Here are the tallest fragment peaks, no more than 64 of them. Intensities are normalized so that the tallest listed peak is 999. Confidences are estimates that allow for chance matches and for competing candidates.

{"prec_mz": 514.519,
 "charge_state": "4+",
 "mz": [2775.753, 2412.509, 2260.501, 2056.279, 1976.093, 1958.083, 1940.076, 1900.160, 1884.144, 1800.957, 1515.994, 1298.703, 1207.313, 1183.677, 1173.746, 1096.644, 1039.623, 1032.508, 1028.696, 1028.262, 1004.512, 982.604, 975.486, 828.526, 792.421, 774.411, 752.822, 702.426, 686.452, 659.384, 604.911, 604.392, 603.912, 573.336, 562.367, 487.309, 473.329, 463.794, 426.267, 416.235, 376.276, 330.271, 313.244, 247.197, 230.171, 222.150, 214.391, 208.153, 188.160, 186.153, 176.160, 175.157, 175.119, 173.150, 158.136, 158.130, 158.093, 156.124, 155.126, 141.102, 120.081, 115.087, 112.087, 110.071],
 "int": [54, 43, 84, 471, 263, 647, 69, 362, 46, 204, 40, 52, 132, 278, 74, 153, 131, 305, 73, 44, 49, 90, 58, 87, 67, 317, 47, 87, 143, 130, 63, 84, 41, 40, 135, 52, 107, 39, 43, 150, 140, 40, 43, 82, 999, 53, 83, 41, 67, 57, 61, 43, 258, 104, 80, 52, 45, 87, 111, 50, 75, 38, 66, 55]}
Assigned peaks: 175.119 = y_1 | 828.526 = y_5 | 982.604 = y_7 | 1039.623 = y_8 | 1096.644 = y_9 | 1183.677 = y_10 | 1298.703 = y_11 | 222.150 = b_2^2+ | 158.093 = y_1-NH3 | 426.267 = b_2-NH3 | 573.336 = b_3-NH3 | 659.384 = b_4-H3PO4 | 774.411 = b_5-H3PO4 | 975.486 = b_8-H3PO4 | 1032.508 = b_9-H3PO4 | 562.367 = a_3 | 112.087 = Imm-R-NH3 | 120.081 = Imm-F | 230.171 = cleaved tag
Sequence: [TMT6plex]-RGFS[Phospho]DSGGGPPAK[TMT6plex]QR (90%); [TMT6plex]-RGFSDS[Phospho]GGGPPAK[TMT6plex]QR (10%)
Calculated mass: 2054.0464 Da
Source protein: Pinin (PNN, Q9H307)
Measured neutral mass: 2054.047 Da
Order taken from the database: R1-G2, F3-S4, G9-P10, P11-Q14

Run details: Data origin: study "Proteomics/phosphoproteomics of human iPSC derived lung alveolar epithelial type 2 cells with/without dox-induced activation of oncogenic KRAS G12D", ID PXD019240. In terms of species, the sample is from Homo sapiens. Sample details: strain: iPSC line with NKX2-1 GFP and SFTPC tdTomato reporters; material: iPSC-derived alveolar epithelial type 2 cells; genotype: doxycycline-inducible KRAS G12D in AAVS1; extract: phosphopeptide enrichment; tmt mix: doxycycline vs vehicle. The digesting enzyme was trypsin. Analysis was carried out on Q Exactive HF-X. Where isotope peaks gave a fragment's charge, it was converted to its singly charged m/z.